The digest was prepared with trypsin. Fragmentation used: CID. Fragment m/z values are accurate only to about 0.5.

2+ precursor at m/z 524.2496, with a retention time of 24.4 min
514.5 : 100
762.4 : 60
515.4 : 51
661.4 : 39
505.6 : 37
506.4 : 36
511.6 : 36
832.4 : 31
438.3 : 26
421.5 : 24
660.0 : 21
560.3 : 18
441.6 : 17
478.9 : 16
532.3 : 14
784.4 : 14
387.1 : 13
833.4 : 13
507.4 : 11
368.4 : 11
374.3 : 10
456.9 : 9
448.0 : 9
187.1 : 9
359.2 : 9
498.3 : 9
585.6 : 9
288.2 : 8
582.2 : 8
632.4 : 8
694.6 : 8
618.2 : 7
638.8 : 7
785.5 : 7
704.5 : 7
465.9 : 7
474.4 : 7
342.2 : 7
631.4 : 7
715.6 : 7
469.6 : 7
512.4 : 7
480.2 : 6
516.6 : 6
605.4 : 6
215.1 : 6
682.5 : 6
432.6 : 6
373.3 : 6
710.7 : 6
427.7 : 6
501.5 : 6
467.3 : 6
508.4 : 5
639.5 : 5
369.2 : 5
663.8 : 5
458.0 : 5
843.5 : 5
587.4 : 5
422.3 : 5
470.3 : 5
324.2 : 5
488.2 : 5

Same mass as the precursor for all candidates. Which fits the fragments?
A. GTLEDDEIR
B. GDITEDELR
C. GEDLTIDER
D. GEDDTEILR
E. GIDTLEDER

The answer is B. Matches (b and y ions) = 5 for A, 8 for B, 4 for C, 4 for D and 3 for E.

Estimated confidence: 0.99
Fragment annotation: 288.2 -> y2; 532.3 -> y4; 661.4 -> y5; 762.4 -> y6; 438.3 -> y7^2; 387.1 -> b4; 631.4 -> b6; 498.3 -> b5-H2O; 359.2 -> a4